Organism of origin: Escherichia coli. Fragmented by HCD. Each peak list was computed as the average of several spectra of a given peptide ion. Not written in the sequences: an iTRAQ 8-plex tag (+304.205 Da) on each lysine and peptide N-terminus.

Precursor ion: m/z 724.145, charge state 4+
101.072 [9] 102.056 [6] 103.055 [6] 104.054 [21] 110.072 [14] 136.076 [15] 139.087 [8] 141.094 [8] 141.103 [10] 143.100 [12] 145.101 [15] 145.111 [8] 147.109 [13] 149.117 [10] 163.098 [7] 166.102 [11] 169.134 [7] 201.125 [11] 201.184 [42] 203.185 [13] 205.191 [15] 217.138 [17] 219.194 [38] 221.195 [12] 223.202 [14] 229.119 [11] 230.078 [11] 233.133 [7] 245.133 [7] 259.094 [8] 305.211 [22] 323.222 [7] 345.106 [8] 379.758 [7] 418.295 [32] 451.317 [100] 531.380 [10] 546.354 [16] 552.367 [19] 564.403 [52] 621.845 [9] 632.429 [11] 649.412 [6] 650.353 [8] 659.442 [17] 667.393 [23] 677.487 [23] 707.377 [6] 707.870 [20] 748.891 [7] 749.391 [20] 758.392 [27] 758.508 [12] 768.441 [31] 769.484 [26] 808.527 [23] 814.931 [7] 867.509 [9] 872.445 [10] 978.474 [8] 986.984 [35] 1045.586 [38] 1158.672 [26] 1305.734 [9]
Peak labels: 451.317: y1 +K | 564.403: y2 +I | 677.487: y3 +L | 808.527: y4 +M | 418.295: b1 +I | 531.380: b2 +I | 632.429: b3 +T | 769.484: b4 +H | 621.845: b8^2+ | 650.353: b9^2+ +G | 707.870: b10^2+ +N[+0.9840] | 758.392: b11^2+ +T | 814.931: b12^2+ +L | 872.445: b13^2+ +D | 986.984: b15^2+ +ND | 749.391: b11-18^2+ | 978.474: b15-17^2+ | 201.125: internal LD-28 | 217.138: internal IM-28 | 229.119: internal LD | 230.078: internal DN | 245.133: internal IM | 345.106: internal DND | 104.054: immonium M | 110.072: immonium H | 305.211: cleaved tag
Matches:
1) IITHPNFN[+0.9840]GN[+0.9840]TLDNDIMLIK, 75%
2) IITHPN[+0.9840]FNGN[+0.9840]TLDNDIMLIK, 15%